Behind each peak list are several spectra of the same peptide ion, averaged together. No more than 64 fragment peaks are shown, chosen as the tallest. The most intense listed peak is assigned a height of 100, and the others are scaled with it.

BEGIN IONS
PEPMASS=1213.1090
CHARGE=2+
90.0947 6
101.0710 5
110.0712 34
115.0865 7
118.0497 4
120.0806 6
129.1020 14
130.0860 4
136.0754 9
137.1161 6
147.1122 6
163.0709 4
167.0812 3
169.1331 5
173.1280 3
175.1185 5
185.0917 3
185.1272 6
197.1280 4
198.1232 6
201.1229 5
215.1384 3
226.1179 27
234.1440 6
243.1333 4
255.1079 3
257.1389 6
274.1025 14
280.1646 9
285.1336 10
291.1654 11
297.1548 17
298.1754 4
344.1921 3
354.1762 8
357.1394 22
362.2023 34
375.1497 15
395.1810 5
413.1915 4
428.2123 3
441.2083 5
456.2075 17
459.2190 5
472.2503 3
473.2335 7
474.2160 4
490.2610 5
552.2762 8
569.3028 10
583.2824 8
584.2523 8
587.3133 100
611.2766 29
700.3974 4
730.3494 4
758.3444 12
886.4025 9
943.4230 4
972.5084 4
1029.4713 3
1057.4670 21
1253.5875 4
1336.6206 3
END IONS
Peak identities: imm Q (101.07) | imm H (110.07) | a1 (118.05) | imm F (120.08) | y1-H2O (129.10) | y1-NH3 (130.09) | y1 (147.11) | internal-PV-CO (169.13) | internal-TV-CO (173.13) | internal-PV (197.13) | internal-PQ-CO (198.12) | internal-TV (201.12) | internal-PQ (226.12) | y2 (234.14) | internal-HF-CO (257.14) | b2 (274.10) | internal-PVT-H2O (280.16) | internal-HF (285.13) | y3 (291.17) | internal-PQA (297.15) | internal-PVT (298.18) | y4-H2O (344.19) | internal-PQAG (354.18) | b3-H2O (357.14) | y4 (362.20) | b3 (375.15) | internal-HFQ (413.19) | internal-PQAGS (441.21) | b4-H2O (456.21) | y5-H2O (472.25) | y5-NH3 (473.23) | b4 (474.22) | y5 (490.26) | y6-H2O (569.30) | a5 (583.28) | y6 (587.31) | b5 (611.28) | y7 (700.40) | a6 (730.35) | b6 (758.34) | b7 (886.40) | b8 (943.42) | y10 (972.51) | a9 (1029.47) | b9 (1057.47) | b11 (1253.59) | b12-H2O (1336.62)
Possible sequences:
1. (+58.01)-SQTVHFQGNPVTVANSIPQAGSK [near certain, 99%]
Explained intensity: 86%
Cleavages seen: 17 of 22

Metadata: Sample source (organism): Escherichia coli. MS/MS fragmentation: HCD.